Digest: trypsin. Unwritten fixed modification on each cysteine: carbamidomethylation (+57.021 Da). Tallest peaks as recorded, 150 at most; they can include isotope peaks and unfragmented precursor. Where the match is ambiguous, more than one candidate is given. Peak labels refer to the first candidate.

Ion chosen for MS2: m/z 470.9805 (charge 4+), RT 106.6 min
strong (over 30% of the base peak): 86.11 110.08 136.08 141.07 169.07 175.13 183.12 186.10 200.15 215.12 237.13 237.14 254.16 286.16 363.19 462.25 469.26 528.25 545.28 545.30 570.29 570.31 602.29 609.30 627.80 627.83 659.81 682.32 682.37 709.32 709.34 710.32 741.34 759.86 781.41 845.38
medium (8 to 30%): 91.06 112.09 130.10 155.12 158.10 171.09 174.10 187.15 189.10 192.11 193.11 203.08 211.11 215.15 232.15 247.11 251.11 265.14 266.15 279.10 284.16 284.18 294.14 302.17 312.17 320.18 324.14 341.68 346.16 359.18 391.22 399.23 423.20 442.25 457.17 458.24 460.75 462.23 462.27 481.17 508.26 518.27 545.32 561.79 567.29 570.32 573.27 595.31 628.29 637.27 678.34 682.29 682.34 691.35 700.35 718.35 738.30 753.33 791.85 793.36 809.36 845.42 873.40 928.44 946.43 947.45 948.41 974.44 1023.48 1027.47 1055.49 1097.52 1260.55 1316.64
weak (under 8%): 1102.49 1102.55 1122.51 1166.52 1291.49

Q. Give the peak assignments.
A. 215.12 is y2-NH3, 232.15 is y2, 346.16 is y3-NH3, 363.19 is y3, 423.20 is y7^2, 462.25 is y4, 528.25 is y13^3, 545.28 is b5-H2O, 602.29 is y10^2, 609.30 is y5, 627.80 is b11-H2O^2, 628.29 is b11-H2O^2 isotope, 659.81 is y11^2, 709.34 is y12-CH4SO^2, 710.32 is b12^2, 741.34 is y12^2, 759.86 is b13^2, 791.85 is y13^2, 845.38 is b15-NH3^2, 845.42 is y7

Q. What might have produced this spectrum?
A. ANLTYDSDRVHM[Oxidation]VMGR (0.99)

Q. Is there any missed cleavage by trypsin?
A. The enzyme failed to cut after R9, giving a count of 1.

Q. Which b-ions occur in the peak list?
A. b12 and b13.

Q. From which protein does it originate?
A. Outer membrane beta-barrel protein HofC (BB432_07690, A0AAX0RIE3, Helicobacter pylori), residues 179 to 194 (other genes whose proteins hold it: 15).

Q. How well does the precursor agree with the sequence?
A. +13.8 ppm, based on a calculated m/z of 470.9740.